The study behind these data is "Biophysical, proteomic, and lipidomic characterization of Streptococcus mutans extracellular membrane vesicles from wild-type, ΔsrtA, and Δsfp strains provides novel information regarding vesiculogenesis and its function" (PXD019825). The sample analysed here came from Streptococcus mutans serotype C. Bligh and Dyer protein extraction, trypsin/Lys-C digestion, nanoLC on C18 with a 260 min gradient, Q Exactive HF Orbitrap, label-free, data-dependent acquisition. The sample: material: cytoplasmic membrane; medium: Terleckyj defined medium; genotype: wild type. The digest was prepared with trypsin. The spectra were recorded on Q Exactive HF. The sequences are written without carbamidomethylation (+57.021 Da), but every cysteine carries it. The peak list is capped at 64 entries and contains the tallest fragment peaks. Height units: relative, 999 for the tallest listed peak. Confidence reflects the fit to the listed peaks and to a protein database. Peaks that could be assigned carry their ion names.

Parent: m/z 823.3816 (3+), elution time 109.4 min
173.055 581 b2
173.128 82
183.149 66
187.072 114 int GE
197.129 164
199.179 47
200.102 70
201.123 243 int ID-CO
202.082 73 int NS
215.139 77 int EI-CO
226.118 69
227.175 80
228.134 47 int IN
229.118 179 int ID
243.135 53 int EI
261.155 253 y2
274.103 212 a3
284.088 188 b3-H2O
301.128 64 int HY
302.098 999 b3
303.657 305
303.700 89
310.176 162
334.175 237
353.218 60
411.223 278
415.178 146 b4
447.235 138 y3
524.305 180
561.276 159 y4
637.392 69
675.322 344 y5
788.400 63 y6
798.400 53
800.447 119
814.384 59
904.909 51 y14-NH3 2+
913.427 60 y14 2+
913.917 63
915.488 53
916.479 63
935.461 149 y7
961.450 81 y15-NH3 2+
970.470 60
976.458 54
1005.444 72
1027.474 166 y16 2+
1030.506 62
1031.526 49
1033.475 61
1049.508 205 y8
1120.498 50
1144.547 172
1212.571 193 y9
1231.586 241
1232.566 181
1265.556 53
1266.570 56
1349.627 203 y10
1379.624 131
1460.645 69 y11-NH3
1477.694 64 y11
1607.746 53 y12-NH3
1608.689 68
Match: N[Deamidated]GEIDINSFQHYNFLNNWNK (highly likely)
Elemental formula: C111H154N30O35
Calculated mass: 2467.1193 Da
Precursor error: +1.5 ppm
Backbone bonds with an ion: 14 of 19
Observed mass: 2467.123 Da